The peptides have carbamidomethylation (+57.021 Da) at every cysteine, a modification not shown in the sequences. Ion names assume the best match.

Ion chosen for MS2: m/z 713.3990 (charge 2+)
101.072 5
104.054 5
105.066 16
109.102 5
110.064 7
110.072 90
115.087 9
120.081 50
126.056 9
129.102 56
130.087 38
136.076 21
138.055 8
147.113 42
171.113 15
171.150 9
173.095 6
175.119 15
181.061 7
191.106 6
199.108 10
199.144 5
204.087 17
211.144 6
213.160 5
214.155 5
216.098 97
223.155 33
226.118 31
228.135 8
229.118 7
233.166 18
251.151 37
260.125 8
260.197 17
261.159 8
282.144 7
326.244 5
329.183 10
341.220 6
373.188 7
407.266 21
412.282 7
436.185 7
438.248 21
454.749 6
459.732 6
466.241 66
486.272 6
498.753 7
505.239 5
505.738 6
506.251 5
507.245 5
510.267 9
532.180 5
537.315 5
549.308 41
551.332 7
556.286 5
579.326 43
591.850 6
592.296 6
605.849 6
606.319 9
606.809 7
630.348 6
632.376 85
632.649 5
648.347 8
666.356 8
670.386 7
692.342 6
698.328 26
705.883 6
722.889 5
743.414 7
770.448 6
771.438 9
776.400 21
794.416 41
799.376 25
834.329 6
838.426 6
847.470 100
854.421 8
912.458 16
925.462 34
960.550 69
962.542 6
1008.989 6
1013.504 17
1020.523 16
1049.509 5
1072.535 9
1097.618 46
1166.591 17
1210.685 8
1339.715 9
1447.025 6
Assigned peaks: y1 (147.113), y2 (260.197), y3 (407.266), y5 (632.376), y7 (847.470), y8 (960.550), y9 (1097.618), y9++ (549.308), y10 (1210.685), y10++ (605.849), b2 (216.098), b3 (329.183), b4 (466.241), b5 (579.326), b6 (666.356), b7 (794.416), b9++ (510.267), b10 (1166.591), y1-H2O (129.102), y1-NH3 (130.087), y6-NH3 (743.414), b6-H2O (648.347), b7-H2O (776.400), a4 (438.248), a5 (551.332), int. IH-CO (223.155), int. QP (226.118), int. FL-CO (233.166), int. IH (251.151), int. FL (261.159), int. PQF (373.188), int. PQFL (486.272), imm(Q) (101.072), imm(H) (110.072), imm(F) (120.081)
Peptide call: SQIHISQPQFLK
How sure: 99%
Formula: C65H104N18O18
Calculated monoisotopic mass: 1424.7776 Da
Intensity explained: 67%
Bonds covered: 9 of 11
Observed mass: 1424.783 Da

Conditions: Source species: Homo sapiens. Recorded for this sample: strain: U2OS; treatment: hydroxyurea; time: 2 h; extract: His10-SUMO-2 conjugate purification (denaturing). The peptides come from proteins digested with trypsin. MS2 fragmentation method: HCD.